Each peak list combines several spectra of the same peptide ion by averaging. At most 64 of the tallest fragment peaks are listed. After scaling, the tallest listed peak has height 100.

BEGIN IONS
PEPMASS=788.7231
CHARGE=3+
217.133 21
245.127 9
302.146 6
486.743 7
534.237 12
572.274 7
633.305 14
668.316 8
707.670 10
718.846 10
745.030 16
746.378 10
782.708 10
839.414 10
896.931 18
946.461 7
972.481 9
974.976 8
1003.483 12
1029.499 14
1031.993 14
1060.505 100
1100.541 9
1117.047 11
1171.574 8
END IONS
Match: MLGGGGVDGAIHQAAGPELVQAC[+57.0215]R
Assignment confidence: 0.99
Modifications: carbamidomethylation on C23
Elemental formula: C98H162N32O32S2
Calculated mass: 2363.1474 Da
Stretches of unproven order: G9-I11, H12-Q13, P17-E18, Q21-R24
Annotation: 217.13 -> a2 | 245.13 -> b2 | 302.15 -> b3 | 486.74 -> y8²⁺ | 534.24 -> y4 | 572.27 -> b7 | 633.31 -> y5 | 668.32 -> b15²⁺ | 718.85 -> y13²⁺ | 745.03 -> y23³⁺ | 746.38 -> y6 | 782.71 -> p-H2O³⁺ | 839.41 -> y16²⁺ | 896.93 -> y17²⁺ | 946.46 -> y18²⁺ | 972.48 -> y8 | 974.98 -> y19²⁺ | 1003.48 -> y20²⁺ | 1029.50 -> y9 | 1031.99 -> y21²⁺ | 1060.51 -> y22²⁺ | 1100.54 -> y10 | 1117.05 -> y23²⁺ | 1171.57 -> y11

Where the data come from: Organism(s): Zea mays. MS/MS fragmentation: CID.